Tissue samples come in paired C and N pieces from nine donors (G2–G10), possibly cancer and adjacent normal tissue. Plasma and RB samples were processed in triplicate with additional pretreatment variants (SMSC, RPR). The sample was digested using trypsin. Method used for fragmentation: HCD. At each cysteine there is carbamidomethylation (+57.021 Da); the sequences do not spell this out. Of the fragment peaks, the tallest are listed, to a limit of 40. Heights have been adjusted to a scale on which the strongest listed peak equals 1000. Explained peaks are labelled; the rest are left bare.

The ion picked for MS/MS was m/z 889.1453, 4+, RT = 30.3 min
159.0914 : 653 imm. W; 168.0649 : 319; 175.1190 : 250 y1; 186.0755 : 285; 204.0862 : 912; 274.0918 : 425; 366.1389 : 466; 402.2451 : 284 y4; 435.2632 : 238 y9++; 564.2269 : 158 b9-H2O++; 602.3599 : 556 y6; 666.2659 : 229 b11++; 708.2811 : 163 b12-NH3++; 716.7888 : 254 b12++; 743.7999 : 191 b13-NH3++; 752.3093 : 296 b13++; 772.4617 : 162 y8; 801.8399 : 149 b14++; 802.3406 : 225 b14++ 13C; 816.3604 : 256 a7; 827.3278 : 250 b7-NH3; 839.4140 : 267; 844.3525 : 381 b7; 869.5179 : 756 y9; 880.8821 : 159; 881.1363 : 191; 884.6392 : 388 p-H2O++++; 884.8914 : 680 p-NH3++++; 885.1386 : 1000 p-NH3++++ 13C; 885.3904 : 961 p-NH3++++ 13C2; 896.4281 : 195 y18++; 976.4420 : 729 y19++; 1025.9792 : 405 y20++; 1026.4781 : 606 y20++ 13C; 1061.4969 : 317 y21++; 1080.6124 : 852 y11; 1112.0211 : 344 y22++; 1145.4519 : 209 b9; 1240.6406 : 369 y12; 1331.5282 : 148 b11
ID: QCRPNGMWDGETAVCDNGAGHCPNPGISLGAVR
Confidence: 90%
Modifications: only the fixed ones | Intensity explained: 81% | Cleavages seen: 14 of 32 | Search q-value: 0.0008 | Measured neutral mass: 3552.552 Da